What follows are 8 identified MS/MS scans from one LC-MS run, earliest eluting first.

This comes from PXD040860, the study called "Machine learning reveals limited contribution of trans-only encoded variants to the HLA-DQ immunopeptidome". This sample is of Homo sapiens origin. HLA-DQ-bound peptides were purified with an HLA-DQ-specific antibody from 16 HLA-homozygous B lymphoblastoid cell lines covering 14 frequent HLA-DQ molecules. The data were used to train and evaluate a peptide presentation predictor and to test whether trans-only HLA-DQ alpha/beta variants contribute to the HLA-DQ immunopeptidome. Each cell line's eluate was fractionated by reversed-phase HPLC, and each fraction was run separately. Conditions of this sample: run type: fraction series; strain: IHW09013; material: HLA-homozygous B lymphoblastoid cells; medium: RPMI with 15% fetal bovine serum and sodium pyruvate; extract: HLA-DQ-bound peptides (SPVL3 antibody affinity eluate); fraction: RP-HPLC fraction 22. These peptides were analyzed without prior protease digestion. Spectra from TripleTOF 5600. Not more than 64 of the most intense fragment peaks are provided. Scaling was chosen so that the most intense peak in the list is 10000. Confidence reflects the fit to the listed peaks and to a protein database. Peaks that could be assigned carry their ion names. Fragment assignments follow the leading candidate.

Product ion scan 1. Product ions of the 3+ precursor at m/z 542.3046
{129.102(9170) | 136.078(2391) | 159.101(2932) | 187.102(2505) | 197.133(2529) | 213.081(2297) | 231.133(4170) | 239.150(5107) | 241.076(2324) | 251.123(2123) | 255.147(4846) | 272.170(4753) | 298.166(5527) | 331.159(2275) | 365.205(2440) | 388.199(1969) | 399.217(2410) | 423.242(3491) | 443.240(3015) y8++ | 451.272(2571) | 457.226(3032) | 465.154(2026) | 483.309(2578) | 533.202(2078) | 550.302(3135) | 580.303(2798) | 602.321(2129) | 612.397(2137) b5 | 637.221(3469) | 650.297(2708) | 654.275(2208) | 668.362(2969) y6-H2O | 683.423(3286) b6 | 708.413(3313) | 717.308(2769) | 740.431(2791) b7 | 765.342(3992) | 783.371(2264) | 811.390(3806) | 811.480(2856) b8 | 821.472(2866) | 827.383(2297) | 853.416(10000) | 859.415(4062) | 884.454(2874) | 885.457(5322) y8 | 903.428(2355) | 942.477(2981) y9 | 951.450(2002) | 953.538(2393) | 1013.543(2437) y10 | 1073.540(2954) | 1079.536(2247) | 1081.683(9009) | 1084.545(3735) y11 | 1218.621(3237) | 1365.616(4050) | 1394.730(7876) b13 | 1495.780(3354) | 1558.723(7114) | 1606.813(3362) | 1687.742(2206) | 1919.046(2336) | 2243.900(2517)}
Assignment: KWLLAAGAQKCHSVI (highly likely, 90%)
Theoretical neutral mass: 1623.8919 Da; Precursor neutral mass: 1623.892 Da

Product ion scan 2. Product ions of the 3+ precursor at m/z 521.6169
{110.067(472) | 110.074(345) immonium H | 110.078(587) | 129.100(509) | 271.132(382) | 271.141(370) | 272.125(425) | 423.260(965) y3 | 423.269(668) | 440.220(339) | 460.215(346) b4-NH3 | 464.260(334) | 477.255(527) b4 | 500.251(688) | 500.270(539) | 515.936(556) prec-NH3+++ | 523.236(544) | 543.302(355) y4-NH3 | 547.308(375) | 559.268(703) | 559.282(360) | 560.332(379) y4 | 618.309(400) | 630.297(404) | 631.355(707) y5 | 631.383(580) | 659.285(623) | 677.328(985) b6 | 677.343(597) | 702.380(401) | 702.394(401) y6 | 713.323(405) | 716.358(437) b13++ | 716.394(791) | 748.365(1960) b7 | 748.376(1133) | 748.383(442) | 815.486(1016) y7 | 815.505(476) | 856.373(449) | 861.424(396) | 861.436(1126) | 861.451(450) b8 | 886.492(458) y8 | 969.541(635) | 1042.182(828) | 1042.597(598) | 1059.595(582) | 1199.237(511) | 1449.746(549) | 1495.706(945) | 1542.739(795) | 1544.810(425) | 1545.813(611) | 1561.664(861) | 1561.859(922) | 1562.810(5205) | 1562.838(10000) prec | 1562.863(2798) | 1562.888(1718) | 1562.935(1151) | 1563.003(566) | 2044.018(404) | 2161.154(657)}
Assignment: KSNFAEALAAHKYL (almost certain, 99%)
Theoretical neutral mass: 1561.8253 Da; Precursor neutral mass: 1561.829 Da

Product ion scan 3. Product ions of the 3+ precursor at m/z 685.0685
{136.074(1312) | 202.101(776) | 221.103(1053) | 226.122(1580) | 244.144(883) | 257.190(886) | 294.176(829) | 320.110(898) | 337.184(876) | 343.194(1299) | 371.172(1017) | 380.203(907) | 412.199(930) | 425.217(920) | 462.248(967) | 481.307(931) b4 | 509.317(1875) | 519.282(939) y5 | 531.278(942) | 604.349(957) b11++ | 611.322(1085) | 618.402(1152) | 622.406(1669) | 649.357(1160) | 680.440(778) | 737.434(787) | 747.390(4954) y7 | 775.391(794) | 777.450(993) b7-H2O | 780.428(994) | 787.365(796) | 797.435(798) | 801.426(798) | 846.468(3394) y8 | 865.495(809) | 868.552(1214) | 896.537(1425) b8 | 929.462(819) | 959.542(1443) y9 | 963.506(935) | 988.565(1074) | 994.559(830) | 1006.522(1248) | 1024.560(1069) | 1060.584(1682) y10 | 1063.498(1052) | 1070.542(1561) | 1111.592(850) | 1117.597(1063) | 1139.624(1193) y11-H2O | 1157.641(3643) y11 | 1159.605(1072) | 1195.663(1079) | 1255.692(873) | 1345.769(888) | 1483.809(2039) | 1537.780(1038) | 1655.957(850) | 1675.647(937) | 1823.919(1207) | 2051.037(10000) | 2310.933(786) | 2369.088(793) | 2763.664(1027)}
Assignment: RKVPQVSTPTLVEVSRSLG (highly likely, 90%)
Theoretical neutral mass: 2052.1691 Da; Precursor neutral mass: 2052.184 Da

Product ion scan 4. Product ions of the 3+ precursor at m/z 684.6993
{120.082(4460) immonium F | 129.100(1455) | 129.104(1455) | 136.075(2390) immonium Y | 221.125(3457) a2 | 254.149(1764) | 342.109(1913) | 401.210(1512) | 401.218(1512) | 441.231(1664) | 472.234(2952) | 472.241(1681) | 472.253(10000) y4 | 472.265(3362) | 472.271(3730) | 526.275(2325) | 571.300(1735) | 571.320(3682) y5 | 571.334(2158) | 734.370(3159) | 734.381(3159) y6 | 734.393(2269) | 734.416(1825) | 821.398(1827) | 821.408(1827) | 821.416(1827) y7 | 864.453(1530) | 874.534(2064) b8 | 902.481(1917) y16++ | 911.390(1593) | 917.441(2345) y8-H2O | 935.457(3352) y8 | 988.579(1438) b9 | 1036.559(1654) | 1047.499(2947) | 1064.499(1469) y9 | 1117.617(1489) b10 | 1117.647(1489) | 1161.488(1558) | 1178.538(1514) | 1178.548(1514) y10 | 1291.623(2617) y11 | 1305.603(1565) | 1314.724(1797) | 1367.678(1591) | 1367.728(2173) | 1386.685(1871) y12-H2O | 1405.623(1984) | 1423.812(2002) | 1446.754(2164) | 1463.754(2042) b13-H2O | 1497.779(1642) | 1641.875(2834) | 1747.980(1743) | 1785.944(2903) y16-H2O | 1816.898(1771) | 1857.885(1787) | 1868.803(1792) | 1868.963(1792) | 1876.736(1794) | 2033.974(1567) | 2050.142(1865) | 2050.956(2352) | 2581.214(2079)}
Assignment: FTGTIKLLNENSYVPREA (almost certain, 99%)
Theoretical neutral mass: 2051.0688 Da; Precursor neutral mass: 2051.076 Da

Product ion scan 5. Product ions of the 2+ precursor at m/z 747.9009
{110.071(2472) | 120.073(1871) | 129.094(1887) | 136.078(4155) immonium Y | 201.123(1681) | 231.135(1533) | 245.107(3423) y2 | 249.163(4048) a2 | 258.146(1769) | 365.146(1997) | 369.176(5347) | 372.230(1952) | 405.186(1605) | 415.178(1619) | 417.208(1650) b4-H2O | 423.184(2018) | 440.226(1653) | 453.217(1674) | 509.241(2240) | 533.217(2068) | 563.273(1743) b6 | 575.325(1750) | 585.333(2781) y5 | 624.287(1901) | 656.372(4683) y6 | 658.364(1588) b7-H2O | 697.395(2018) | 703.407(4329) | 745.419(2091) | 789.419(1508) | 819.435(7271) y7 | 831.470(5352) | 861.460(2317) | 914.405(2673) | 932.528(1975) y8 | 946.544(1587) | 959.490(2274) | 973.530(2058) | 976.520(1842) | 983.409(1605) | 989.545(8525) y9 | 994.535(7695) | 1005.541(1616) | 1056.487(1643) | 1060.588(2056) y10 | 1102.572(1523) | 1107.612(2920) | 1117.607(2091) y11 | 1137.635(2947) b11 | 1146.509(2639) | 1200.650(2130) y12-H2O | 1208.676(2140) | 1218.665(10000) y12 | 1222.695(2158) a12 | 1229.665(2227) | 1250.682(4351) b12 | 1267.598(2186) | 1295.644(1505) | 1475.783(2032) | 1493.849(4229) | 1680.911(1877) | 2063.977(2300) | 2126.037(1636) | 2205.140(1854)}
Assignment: YITGAGLYAARIPE (almost certain, 99%)
Theoretical neutral mass: 1493.7878 Da; Precursor neutral mass: 1493.787 Da

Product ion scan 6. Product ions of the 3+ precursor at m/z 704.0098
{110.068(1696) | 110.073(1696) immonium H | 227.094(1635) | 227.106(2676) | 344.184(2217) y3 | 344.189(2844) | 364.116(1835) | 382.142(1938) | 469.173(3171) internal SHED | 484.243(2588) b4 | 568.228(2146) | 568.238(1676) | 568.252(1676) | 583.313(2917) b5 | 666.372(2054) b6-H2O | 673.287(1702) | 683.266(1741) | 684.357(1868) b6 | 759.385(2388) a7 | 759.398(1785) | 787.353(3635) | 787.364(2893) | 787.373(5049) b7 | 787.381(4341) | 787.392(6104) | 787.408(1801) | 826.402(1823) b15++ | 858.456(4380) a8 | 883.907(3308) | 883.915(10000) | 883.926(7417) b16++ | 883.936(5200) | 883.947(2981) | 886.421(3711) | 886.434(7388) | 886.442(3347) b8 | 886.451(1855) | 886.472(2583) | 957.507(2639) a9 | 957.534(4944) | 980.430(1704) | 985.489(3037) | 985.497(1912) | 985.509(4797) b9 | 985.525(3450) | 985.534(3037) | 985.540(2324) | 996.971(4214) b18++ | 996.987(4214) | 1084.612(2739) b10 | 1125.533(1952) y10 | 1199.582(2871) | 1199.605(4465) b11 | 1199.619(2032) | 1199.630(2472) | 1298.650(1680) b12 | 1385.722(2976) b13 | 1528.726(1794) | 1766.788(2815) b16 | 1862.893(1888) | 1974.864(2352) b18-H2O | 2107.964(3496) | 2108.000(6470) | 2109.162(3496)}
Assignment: RTPEVTCVVVDVSHEDPEV (almost certain, 99%)
Theoretical neutral mass: 2109.0048 Da; Precursor neutral mass: 2109.008 Da

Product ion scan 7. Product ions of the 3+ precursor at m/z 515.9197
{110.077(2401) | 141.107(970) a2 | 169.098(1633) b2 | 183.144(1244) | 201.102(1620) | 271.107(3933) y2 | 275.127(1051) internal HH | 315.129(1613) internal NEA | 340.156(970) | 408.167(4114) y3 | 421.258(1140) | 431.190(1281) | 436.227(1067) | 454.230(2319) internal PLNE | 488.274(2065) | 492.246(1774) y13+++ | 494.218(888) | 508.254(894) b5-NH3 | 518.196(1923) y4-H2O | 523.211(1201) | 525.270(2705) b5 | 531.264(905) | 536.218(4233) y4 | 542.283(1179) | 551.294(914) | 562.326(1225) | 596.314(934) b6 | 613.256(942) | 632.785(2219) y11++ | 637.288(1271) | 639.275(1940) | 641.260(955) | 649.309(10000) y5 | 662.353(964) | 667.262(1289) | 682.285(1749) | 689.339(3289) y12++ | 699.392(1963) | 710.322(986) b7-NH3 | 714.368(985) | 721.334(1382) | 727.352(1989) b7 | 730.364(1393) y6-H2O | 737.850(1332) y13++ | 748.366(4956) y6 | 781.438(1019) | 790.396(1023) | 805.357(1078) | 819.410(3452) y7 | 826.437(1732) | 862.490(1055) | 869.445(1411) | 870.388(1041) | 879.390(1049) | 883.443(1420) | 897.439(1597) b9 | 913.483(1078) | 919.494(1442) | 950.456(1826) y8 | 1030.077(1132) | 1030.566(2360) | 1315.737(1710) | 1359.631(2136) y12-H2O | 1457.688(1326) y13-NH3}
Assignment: APLNEAMAVLQHHD (almost certain, 99%)
Theoretical neutral mass: 1544.7406 Da; Precursor neutral mass: 1544.737 Da

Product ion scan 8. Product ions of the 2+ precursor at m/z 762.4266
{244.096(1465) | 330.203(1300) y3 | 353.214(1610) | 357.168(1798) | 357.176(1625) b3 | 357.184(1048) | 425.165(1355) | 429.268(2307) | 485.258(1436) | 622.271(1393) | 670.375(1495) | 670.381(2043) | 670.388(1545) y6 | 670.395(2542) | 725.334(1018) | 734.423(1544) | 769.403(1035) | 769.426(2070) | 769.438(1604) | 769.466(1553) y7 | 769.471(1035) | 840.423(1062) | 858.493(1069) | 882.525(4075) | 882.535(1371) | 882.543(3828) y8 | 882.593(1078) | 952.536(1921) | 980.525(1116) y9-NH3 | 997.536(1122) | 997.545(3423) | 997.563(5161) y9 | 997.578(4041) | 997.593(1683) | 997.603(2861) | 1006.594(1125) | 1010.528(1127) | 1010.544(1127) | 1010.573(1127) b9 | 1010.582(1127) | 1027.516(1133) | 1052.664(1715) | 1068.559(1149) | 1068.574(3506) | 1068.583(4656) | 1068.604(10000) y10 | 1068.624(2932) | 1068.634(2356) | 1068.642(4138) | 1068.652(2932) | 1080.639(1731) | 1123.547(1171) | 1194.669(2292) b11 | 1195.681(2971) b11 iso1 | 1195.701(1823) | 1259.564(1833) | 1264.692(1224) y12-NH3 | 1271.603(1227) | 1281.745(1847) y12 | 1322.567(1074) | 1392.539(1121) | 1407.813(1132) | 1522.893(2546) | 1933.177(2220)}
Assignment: LENVADLVRPSPLT (almost certain, 99%)
Theoretical neutral mass: 1522.8355 Da; Precursor neutral mass: 1522.839 Da